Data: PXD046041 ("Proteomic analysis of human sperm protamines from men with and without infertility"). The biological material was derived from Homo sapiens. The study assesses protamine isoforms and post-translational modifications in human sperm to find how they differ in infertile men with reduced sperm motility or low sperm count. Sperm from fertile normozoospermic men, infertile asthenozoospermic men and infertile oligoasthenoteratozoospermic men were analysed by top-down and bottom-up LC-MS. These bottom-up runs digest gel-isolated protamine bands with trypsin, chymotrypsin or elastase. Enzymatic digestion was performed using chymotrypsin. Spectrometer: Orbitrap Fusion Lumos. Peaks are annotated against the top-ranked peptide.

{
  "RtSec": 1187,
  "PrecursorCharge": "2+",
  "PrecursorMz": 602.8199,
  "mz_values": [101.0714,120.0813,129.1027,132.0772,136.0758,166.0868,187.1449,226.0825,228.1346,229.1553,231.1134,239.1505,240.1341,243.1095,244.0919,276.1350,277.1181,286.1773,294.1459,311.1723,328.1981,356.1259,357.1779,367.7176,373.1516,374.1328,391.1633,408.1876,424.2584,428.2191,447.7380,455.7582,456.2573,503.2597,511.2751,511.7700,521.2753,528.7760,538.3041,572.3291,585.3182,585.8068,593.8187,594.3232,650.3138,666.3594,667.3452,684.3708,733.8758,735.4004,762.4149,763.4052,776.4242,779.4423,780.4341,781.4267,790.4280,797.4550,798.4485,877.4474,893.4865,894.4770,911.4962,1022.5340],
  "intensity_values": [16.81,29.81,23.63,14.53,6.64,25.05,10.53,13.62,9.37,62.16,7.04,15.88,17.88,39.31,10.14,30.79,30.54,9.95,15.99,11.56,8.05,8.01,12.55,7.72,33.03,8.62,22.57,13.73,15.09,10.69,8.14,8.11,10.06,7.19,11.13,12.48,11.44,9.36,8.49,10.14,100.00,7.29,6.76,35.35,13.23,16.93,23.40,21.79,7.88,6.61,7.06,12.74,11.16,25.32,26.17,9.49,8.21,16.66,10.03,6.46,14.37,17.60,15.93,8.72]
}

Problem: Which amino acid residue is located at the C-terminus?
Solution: The residue is phenylalanine (F).

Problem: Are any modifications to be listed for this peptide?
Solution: No, there is none to report.

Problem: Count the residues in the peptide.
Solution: Number of residues: 10.

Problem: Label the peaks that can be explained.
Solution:
mz,ion
166.0868,y1
294.1459,y2
408.1876,y3
521.2753,y4
650.3138,y5
877.4474,y7
328.1981,b3
684.3708,b6
797.4550,b7
911.4962,b8
456.2573,b8++
276.1350,y2-H2O
277.1181,y2-NH3
391.1633,y3-NH3
503.2597,y4-H2O
239.1505,b2-H2O
240.1341,b2-NH3
311.1723,b3-NH3
424.2584,b4-NH3
538.3041,b5-NH3
666.3594,b6-H2O
667.3452,b6-NH3
779.4423,b7-H2O
780.4341,b7-NH3
893.4865,b8-H2O
894.4770,b8-NH3
447.7380,b8-NH3++
1022.5340,b9-NH3
511.2751,b9-H2O++
511.7700,b9-NH3++
101.0714,a1
593.8187,precursor-H2O++
226.0825,internal NE-H2O
228.1346,internal LN
243.1095,internal NQ
244.0919,internal NE
357.1779,internal LNE
428.2191,internal ALNE
120.0813,Imm-F

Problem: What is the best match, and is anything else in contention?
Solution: QKALNEINQF
Estimated confidence: very high, 99%

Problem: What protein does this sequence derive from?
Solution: Alpha-S2-casein (CSN1S2, P02663, Bos taurus), residues 94 to 103.